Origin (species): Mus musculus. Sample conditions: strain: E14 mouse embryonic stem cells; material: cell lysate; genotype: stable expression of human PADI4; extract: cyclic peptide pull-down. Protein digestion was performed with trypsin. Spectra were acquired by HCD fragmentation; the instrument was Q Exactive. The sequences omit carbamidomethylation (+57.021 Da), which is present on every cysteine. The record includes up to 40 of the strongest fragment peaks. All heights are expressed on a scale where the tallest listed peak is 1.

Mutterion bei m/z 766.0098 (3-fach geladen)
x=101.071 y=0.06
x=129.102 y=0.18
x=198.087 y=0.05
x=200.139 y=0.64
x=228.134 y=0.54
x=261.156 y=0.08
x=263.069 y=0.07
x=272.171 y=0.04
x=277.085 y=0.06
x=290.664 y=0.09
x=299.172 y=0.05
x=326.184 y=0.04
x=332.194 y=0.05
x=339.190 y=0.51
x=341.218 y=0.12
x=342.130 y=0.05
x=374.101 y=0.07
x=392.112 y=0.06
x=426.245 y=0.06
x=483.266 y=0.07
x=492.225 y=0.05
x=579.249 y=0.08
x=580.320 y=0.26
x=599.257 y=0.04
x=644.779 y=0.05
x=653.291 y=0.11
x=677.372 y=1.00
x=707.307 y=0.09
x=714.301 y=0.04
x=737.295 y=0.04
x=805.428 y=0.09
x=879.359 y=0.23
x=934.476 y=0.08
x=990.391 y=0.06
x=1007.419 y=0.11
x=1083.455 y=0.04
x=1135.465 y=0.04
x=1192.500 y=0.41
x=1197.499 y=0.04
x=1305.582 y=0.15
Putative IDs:
#1 QSKPEDSAGAEDM[Oxidation]EQPPGPGPR	0.90
Mods: oxidation on M13; Calculated mass: 2295.0074 Da; Mass error: +0.1 ppm; Cleavages seen: 7 of 21; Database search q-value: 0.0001; Protein match: Gem-associated protein 5 (Gemin5, B7ZN04)
Peak assignments: {"272.171": "y2+", "426.245": "y4+", "483.266": "y5+", "580.320": "y6+", "290.664": "y6++", "677.372": "y7+", "339.190": "y7++", "805.428": "y8+", "934.476": "y9+", "198.087": "b2-H2O+", "326.184": "b3-H2O+", "1083.455": "b11-NH3+", "1197.499": "b12-H2O+", "599.257": "b12-H2O++", "737.295": "b14-H2O++", "101.071": "a1+", "263.069": "internal-DM[Oxidation]", "277.085": "internal-M[Oxidation]E", "342.130": "internal-PED", "374.101": "internal-EDM[Oxidation]-H2O", "392.112": "internal-EDM[Oxidation]"}
Likely co-fragmented peptide: NIIGQQGDQSCANK, 2+, precursor 766.86. Ions: b2+ 228.134, y2+ 261.156, y3+ 332.194, b3+ 341.218, y4+ 492.225, y8+ 879.359, y9+ 1007.419, y11+ 1192.500, y12+ 1305.582